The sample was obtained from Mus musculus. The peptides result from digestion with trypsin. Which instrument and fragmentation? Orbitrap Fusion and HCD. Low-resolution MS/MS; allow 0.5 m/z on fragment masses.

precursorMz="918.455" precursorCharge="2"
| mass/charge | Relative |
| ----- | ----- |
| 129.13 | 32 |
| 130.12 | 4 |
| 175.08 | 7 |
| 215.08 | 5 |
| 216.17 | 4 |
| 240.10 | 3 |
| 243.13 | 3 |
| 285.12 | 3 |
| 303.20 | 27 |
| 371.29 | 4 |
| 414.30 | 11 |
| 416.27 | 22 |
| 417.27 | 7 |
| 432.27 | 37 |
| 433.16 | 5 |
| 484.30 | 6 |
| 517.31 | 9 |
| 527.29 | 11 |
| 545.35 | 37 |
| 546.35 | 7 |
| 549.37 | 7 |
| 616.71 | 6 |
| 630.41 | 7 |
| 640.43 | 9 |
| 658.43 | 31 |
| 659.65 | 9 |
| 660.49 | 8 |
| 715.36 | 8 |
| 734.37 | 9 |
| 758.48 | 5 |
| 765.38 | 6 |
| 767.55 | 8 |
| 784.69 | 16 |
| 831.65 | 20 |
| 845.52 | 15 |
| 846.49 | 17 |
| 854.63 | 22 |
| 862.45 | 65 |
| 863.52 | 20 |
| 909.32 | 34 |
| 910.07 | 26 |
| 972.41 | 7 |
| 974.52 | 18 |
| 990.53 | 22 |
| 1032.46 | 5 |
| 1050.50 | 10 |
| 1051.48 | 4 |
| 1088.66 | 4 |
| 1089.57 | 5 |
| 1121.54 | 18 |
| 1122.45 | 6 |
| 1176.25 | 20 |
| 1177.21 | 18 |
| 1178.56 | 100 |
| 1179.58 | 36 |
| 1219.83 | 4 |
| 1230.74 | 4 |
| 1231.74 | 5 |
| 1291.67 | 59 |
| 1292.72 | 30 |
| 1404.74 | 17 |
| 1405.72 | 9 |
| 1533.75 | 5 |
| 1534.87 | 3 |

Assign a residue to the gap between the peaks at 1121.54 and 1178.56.
Peak-to-peak difference 57.02; matches glycine (G), residue mass 57.02.

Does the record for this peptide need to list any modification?
No.

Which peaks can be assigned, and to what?
y4 at 549.37, y6 at 765.38, y7 at 862.45, y8 at 990.53, y9 at 1121.54, y10 at 1178.56, y11 at 1291.67, y12 at 1404.74, y14++ at 831.65, b2 at 175.08, b4 at 432.27, b5 at 545.35, b6 at 658.43, b7 at 715.36, b8 at 846.49, b9 at 974.52, y1-H2O at 129.13, y8-H2O at 972.41, b3-H2O at 285.12, b4-H2O at 414.30, b5-H2O at 527.29, b6-H2O at 640.43, a5 at 517.31, a6 at 630.41, b3 or y2 at 303.20, y13++ or b14++ at 767.55, y7-NH3 or b15++ at 845.52, precursor-H2O++ at 909.32, b4 iso1 at 433.16, b5 iso1 at 546.35, y7 iso1 at 863.52, y9 iso1 at 1122.45, y10 iso1 at 1179.58, y11 iso1 at 1292.72, y12 iso1 at 1405.72

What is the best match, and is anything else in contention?
SSKEILGMQPSEMDRK, 99%